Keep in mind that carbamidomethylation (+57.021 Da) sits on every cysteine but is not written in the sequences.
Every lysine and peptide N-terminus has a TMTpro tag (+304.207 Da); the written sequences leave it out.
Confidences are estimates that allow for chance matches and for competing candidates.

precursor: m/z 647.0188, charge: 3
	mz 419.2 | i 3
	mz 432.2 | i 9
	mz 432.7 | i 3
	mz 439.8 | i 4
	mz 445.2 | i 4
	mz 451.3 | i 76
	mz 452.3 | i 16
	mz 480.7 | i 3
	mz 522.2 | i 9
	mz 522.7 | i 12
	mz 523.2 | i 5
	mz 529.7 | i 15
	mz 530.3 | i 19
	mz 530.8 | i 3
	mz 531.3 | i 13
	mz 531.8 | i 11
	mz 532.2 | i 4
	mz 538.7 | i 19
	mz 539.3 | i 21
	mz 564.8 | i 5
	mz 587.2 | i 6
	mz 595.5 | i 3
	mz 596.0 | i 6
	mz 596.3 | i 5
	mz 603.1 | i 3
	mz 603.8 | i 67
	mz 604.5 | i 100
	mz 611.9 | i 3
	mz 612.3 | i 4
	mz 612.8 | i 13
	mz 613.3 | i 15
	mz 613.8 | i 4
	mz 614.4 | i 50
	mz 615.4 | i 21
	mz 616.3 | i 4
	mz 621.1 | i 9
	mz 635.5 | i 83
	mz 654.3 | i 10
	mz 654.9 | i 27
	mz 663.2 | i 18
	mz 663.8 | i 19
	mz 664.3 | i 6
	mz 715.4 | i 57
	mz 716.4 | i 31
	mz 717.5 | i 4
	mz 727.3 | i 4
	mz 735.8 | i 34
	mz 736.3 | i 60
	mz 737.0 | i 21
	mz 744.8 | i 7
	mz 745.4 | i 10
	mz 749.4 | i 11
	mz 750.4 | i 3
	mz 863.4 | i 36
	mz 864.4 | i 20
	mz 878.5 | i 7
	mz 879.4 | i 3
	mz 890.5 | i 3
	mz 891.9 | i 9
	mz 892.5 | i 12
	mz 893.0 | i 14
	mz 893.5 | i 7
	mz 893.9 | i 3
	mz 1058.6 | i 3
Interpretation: STQQNPTYTYK [99%]
PTMs: only the fixed ones; Elemental formula: C74[13C]14H137N17[15N]4O27; Mass error: +0.1 ppm; Cleavages seen: 7 of 10; Protein: Cytochrome (KY5_6931, A0A291QJP6); Protein's organism: Streptomyces formicae; Order not fixed by the main ion series: S1-Q4
Interpreted peaks:
mz,ion
451.3,y1
614.4,y2
715.4,y3
878.5,y4
539.3,y6(2+)
596.0,y7(2+)
749.4,b4
863.4,b5
432.2,b5(2+)
480.7,b6(2+)
531.8,b7(2+)
612.8,b8(2+)
663.8,b9(2+)
522.2,b7-H2O(2+)
603.8,b8-H2O(2+)
735.8,b10-H2O(2+)
452.3,y1 13C
615.4,y2 13C
716.4,y3 13C
750.4,b4 13C
864.4,b5 13C
879.4,y4 13C

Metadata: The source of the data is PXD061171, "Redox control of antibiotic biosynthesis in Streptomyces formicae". Sample source (organism): Streptomyces formicae. Experimental condition: material: whole-cell biomass; medium: SFM agar; time: 5 days growth. Digestion protease: trypsin. Instrument: Orbitrap Eclipse, CID. MS2 resolution: low (0.5 m/z tolerance).